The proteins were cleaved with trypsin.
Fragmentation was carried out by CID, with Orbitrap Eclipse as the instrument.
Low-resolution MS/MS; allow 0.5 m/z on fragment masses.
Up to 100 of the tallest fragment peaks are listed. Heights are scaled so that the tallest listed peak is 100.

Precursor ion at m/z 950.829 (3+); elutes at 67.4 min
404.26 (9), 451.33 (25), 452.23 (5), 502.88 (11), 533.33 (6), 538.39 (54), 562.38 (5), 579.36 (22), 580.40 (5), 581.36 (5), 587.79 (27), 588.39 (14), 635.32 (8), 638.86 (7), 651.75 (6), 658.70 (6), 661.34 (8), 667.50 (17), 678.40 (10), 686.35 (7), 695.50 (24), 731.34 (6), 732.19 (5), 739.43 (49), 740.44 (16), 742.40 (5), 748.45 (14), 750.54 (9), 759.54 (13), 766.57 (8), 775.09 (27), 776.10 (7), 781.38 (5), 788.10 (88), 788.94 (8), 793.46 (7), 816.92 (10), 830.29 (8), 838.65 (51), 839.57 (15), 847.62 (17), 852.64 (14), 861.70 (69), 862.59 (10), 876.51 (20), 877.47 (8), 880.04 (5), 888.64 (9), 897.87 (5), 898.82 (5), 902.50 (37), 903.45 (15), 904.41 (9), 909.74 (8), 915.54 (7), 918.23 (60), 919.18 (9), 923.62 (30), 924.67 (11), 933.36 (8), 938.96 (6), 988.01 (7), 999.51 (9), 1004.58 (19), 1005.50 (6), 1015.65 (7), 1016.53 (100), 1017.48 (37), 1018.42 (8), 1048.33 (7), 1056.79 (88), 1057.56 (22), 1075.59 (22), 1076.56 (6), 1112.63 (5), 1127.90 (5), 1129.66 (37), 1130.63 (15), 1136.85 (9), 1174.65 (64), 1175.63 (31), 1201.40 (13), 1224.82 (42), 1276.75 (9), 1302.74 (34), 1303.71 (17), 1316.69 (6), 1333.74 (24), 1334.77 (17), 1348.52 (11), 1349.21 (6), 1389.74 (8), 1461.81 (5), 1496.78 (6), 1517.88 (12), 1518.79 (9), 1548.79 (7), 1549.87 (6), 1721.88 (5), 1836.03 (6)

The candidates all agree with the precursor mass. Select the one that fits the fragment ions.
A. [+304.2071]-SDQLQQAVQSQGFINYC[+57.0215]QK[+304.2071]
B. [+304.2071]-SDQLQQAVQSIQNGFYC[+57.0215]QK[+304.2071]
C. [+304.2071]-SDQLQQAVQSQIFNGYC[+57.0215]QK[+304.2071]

A, sequence [+304.2071]-SDQLQQAVQSQGFINYC[+57.0215]QK[+304.2071].

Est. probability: 0.99
Explained peaks: y1 +K[+304.2071] (451.33); y2 +Q (579.36); y3 +C[+57.0215] (739.43); y4 +Y (902.50); y5 +N (1016.53); y6 +I (1129.66); y7 +F (1276.75); y7 2+ (638.86); y8 +G (1333.74); y8 2+ (667.50); y9 +Q (1461.81); y10 +S (1548.79); y10 2+ (775.09); y11 2+ +Q (838.65); y12 2+ +V (888.64); y14 2+ +QA (988.01); b3 +[+304.2071]-SDQ (635.32); b4 +L (748.45); b5 +Q (876.51); b6 +Q (1004.58); b6 2+ (502.88); b7 +A (1075.59); b7 2+ (538.39); b8 +V (1174.65); b9 +Q (1302.74); b10 +S (1389.74); b10 2+ (695.50); b11 +Q (1517.88); b11 2+ (759.54); b12 2+ +G (788.10); b13 +F (1721.88); b13 2+ (861.70); b14 2+ +I (918.23); b16 2+ +NY (1056.79); b17 2+ +C[+57.0215] (1136.85); y2-NH3 (562.38); y5-NH3 (999.51); y6-NH3 (1112.63); y8-NH3 (1316.69); b10-H2O 2+ (686.35); b11-H2O 2+ (750.54); b13-H2O 2+ (852.64); y1 iso1 (452.23); y2 iso1 (580.40); y3 iso1 (740.44); b5 iso1 (877.47); y4 iso1 (903.45); b6 iso1 (1005.50); y5 iso1 (1017.48); b7 iso1 (1076.56); y6 iso1 (1130.63); b8 iso1 (1175.63); b9 iso1 (1303.71); y8 iso1 (1334.77); b11 iso1 (1518.79); y10 iso1 (1549.87)